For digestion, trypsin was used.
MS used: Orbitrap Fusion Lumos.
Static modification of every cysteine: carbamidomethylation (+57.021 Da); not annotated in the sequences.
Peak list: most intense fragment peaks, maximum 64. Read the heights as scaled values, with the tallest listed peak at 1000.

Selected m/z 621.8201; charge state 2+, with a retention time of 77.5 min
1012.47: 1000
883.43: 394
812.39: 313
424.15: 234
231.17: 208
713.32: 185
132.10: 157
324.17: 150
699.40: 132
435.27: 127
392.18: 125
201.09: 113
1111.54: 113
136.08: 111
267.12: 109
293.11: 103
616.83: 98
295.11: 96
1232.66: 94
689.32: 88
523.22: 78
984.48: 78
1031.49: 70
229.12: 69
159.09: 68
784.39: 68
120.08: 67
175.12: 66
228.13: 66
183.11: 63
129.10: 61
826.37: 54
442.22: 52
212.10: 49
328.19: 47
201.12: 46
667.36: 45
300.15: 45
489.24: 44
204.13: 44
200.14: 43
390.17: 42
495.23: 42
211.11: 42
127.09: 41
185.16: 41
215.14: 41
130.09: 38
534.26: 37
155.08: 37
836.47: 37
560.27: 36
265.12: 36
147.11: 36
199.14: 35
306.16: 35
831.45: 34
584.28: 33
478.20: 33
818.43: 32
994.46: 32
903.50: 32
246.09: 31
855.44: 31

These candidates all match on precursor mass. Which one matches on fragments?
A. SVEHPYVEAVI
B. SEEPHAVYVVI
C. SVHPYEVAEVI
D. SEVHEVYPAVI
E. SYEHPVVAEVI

Best fit: C
Matched b and y fragment ions: 6 for A, 4 for B, 10 for C, 4 for D and 8 for E.

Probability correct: 99%
Peak assignments:
132.10 → y1
136.08 → Imm-Y
201.09 → internal AE
201.12 → internal EV-CO
211.11 → internal EV-H2O
229.12 → internal EV
231.17 → y2
265.12 → internal YE-CO
293.11 → internal YE
300.15 → internal EVA
306.16 → b3-H2O
324.17 → b3
390.17 → internal PYE
392.18 → internal YEV
442.22 → b8++
489.24 → internal PYEV
560.27 → internal PYEVA
584.28 → b5
689.32 → internal PYEVAE
713.32 → b6
812.39 → b7
855.44 → a8
883.43 → b8
984.48 → a9
994.46 → b9-H2O
1012.47 → b9
1111.54 → b10